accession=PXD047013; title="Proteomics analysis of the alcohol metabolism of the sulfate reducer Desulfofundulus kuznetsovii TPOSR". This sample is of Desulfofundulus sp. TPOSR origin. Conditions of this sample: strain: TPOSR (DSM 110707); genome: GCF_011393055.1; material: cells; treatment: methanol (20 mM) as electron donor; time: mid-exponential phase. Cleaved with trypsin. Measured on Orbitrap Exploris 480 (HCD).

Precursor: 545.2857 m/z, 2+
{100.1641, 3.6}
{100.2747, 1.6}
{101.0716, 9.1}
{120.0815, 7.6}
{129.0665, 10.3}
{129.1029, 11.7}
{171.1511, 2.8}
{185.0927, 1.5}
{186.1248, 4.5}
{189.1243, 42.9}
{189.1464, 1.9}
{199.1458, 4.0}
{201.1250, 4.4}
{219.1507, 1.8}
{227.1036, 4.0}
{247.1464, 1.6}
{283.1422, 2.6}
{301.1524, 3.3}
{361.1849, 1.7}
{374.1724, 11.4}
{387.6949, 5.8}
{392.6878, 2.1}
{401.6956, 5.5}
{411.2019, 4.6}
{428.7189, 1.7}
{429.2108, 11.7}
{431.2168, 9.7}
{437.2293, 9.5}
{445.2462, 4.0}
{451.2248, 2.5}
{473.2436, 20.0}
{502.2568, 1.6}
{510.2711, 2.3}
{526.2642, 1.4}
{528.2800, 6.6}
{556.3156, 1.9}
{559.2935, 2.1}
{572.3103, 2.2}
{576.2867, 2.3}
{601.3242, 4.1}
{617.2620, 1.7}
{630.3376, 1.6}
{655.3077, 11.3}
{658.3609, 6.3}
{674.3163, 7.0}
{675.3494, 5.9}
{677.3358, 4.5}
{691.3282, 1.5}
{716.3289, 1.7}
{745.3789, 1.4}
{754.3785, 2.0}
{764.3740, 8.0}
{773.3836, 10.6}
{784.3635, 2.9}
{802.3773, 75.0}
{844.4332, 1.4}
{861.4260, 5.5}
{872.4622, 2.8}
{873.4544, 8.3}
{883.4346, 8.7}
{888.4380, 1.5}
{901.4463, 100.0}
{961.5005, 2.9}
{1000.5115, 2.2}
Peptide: GADGKPEFVVA - 99%
Chemical formula: C49H76N12O16
Theoretical neutral mass: 1088.5502 Da
Explained intensity: 72%
Cleavages seen: 7 of 10
Protein: Uncharacterized 2Fe-2 and 4Fe-4S clusters-containing protein, contains DUF4445 domain (SAMN02745219_02136, A0A1M6HWW1)
Position in protein: 491-501
Order not shown by the fragments: G1-A2, D3-K5
Peak identities:
a2: 101.0716
immonium F: 120.0815
b2: 129.0665
int(VV-CO): 171.1511
int(GK): 186.1248
y2: 189.1243
int(VV): 199.1458
int(FV-CO): 219.1507
int(PE): 227.1036
int(FV): 247.1464
int(DGK): 301.1524
int(PEF): 374.1724
b8-H2O^2: 392.6878
b8^2: 401.6956
b5-H2O: 411.2019
b5: 429.2108
b9^2: 451.2248
int(PEFV): 473.2436
b6: 526.2642
int(PEFVV): 572.3103
b7: 655.3077
b8-H2O: 784.3635
b8: 802.3773
a9: 873.4544
b9-H2O: 883.4346
b9: 901.4463
y9: 961.5005
b10: 1000.5115